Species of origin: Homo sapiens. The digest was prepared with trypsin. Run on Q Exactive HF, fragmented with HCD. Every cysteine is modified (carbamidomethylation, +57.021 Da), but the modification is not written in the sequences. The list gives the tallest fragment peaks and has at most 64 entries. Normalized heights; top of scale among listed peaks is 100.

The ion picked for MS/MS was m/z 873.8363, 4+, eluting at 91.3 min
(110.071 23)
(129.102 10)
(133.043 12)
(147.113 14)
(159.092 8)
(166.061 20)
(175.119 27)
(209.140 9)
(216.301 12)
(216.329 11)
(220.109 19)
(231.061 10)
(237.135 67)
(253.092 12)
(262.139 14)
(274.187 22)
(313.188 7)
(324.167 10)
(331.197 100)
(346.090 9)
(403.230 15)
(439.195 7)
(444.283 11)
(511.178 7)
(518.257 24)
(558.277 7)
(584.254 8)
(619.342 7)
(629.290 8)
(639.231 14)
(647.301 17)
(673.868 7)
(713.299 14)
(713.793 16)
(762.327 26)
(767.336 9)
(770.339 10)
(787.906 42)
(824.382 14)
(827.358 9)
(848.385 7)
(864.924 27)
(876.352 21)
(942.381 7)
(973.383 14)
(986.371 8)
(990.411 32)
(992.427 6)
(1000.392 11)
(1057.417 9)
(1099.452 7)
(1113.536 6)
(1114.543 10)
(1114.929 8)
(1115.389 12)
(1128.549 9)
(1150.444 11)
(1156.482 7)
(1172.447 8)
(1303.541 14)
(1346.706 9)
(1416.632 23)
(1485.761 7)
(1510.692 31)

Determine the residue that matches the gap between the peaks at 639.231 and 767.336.
The gap amounts to 128.105; the matching residue is lysine (K) at residue mass 128.095.

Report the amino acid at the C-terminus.
Arginine, R.

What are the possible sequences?
HDEEQKVWDEEIDDDDDDNCNNDEDEVR, probability 99%

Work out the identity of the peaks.
110.071: Imm-H | 133.043: Imm-C(cam) | 159.092: Imm-W | 175.119: y1 | 253.092: b2 | 274.187: y2 | 346.090: int. DDD | 403.230: y3 | 511.178: b4 | 518.257: y4 | 584.254: b9++ | 629.290: y5-H2O | 639.231: b5 | 647.301: y5 | 713.299: b11++ | 762.327: y6 | 767.336: b6 | 827.358: b13++ | 848.385: b7-H2O | 942.381: b15++ | 973.383: y8-NH3 | 990.411: y8 | 1057.417: b17++ | 1114.929: b18++ | 1150.444: y9

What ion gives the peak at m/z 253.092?
The signal at m/z 253.092 is annotated b2: the first 2 residues (HD), charge 1+.

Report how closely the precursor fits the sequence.
By calculation the m/z is 873.8345, which means an error of +2.1 ppm.

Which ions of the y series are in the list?
y1, y2, y3, y4, y5, y6, y8 and y9.